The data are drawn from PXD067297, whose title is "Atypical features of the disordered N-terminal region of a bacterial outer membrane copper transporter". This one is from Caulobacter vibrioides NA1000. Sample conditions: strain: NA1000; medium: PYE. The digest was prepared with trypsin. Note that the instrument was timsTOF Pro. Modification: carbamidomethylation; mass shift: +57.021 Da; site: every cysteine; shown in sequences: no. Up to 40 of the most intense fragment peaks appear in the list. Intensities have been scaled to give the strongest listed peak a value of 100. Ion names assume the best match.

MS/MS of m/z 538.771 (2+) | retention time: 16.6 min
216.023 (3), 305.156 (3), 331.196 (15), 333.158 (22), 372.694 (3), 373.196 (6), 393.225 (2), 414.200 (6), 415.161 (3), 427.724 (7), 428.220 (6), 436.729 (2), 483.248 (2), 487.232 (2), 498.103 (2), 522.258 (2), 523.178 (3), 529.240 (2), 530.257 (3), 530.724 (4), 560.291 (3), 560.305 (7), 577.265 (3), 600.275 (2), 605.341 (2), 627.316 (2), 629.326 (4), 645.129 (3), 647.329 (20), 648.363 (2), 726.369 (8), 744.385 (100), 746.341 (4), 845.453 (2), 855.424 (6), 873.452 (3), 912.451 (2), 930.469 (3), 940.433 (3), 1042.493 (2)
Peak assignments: y3 +PSK = 331.20, y6 +TGA = 560.31, y7 +S = 647.33, y8 +P = 744.39, y8 2+ = 372.69, y9 2+ +Q = 436.73, b3 +FGQ = 333.16, b8 = 746.34, y7-H2O = 629.33, y8-H2O = 726.37, y9-NH3 = 855.42, y9-H2O 2+ = 427.72, y9-NH3 2+ = 428.22, y10-NH3 = 912.45, b6-H2O = 600.28, a3 = 305.16, p-NH3 2+ = 530.26, int(QPST) = 414.20
ID: FGQPSTGAPSK - 99%
Mods: none
Molecular formula: C47H73N13O16
Backbone bonds with an ion: 5 of 10
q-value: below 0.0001
Neutral mass: 1075.527 Da
Residues whose order the peaks leave open: F1-G2, T6-A8, P9-K11